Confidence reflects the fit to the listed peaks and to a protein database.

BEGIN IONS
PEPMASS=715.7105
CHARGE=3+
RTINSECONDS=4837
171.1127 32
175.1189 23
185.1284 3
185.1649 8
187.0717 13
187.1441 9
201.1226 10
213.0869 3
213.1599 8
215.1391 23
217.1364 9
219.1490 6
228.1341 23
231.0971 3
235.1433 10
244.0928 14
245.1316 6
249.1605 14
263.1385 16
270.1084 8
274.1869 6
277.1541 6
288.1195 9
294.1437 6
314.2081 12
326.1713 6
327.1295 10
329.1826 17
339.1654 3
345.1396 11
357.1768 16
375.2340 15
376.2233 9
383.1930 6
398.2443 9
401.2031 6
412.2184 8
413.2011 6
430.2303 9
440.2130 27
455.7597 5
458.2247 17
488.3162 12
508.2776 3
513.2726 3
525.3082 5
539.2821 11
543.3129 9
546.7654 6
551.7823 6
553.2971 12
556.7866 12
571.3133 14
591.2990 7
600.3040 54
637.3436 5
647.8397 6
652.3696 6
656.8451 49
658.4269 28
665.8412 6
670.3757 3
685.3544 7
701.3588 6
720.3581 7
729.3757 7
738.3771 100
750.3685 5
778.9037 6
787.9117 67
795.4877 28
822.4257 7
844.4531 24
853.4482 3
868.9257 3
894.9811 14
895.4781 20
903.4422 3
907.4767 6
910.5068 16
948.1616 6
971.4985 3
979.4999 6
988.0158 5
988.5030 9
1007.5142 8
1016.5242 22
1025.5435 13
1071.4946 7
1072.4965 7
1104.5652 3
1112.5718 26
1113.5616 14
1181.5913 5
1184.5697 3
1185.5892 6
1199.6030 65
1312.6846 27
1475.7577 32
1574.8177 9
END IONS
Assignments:
b2+	171.1127
y1+	175.1189
LV-CO internal	185.1649
GE internal	187.0717
TL-CO internal	187.1441
LS internal	201.1226
ET-H2O internal	213.0869
LV internal	213.1599
TL internal	215.1391
b3+	228.1341
ET internal	231.0971
VY-CO internal	235.1433
GGE internal	244.0928
YL-CO internal	249.1605
VY internal	263.1385
GET-H2O internal	270.1084
y2+	274.1869
YL internal	277.1541
GET internal	288.1195
TLV internal	314.2081
a4+	329.1826
b4-H2O+	339.1654
GGET internal	345.1396
b4+	357.1768
y3+	375.2340
LVY internal	376.2233
y7++	398.2443
GETL internal	401.2031
a5+	430.2303
b5-H2O+	440.2130
y8++	455.7597
b5+	458.2247
y4+	488.3162
y9++	513.2726
a6+	543.3129
b6-H2O+	553.2971
y10++	556.7866
b6+	571.3133
y11-H2O++	591.2990
y11++	600.3040
y12-H2O++	647.8397
b7-H2O+	652.3696
y12++	656.8451
y6+	658.4269
b7+	670.3757
y13-H2O++	729.3757
y13++	738.3771
y14-H2O++	778.9037
y14++	787.9117
y7+	795.4877
y15++	844.4531
y16++	894.9811
y16++ M+1	895.4781
y8+	910.5068
y18-NH3++	979.4999
y18++	988.0158
y19++	1016.5242
y9+	1025.5435
y10+	1112.5718
y11-H2O+	1181.5913
y11+	1199.6030
y12+	1312.6846
y13+	1475.7577
y14+	1574.8177
Candidates, best first: {"LGGETLVYLSSDDHGLLTVR": "99%"}
Modified residues: none; Formula: C94H153N25O32; Monoisotopic mass: 2144.1113 Da; Error: -0.8 ppm; Intensity explained: 83%; Cleavages seen: 18 of 19; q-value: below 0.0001; Protein: Carbohydrate ABC transporter ATP-binding protein, CUT1 family (Pden_2469, A1B4W2); Position in protein: 278-297

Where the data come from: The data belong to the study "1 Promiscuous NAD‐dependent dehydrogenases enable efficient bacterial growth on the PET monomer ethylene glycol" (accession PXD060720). Source organism: Paracoccus denitrificans SD1. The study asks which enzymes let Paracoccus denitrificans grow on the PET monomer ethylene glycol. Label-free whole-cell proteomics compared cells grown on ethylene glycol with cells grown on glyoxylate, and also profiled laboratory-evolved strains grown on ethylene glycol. Recorded for this sample: material: cells. Digested with trypsin. How were the spectra acquired? On Orbitrap Exploris 480, using HCD.